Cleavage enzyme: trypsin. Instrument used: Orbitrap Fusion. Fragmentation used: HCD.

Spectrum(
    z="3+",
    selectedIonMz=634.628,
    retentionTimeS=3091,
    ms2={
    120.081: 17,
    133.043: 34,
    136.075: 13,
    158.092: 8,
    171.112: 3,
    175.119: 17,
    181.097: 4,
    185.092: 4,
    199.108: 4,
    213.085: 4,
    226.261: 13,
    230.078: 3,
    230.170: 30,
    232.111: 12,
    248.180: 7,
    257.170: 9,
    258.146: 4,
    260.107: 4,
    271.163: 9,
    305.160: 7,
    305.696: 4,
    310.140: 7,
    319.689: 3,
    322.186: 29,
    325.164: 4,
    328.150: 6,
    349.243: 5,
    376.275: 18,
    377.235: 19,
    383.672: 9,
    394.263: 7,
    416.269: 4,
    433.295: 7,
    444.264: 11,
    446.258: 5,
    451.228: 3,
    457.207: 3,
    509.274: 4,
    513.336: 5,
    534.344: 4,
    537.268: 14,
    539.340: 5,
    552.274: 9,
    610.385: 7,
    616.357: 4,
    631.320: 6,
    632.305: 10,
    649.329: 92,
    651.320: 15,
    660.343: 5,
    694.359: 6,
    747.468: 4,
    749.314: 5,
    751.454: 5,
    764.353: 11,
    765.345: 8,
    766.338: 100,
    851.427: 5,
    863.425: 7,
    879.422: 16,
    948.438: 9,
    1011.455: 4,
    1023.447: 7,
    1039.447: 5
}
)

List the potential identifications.
[TMT6plex]-FC[Carbamidomethyl]NDLC[Carbamidomethyl]VDPTEFR
Confidence: high

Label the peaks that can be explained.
{"175.119": "y1+", "322.186": "y2+", "451.228": "y3+", "552.274": "y4+", "649.329": "y5+", "325.164": "y5++", "764.353": "y6+", "863.425": "y7+", "1023.447": "y8+", "377.235": "b1+", "537.268": "b2+", "651.320": "b3+", "766.338": "b4+", "879.422": "b5+", "1039.447": "b6+", "158.092": "y1-NH3+", "305.160": "y2-NH3+", "631.320": "y5-H2O+", "632.305": "y5-NH3+", "749.314": "b4-NH3+", "349.243": "a1+", "509.274": "a2+", "851.427": "a5+", "1011.455": "a6+", "171.112": "int. PT-CO", "181.097": "int. PT-H2O", "185.092": "int. DP-CO", "199.108": "int. PT", "213.085": "int. DP", "230.078": "int. ND", "232.111": "int. C[Carbamidomethyl]V-CO", "260.107": "int. C[Carbamidomethyl]V", "310.140": "int. PTE-H2O", "328.150": "int. PTE", "120.081": "immonium F", "133.043": "immonium C(cam)", "230.170": "cleaved tag"}

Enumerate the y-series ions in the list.
y1, y2, y3, y4, y5, y6, y7 and y8.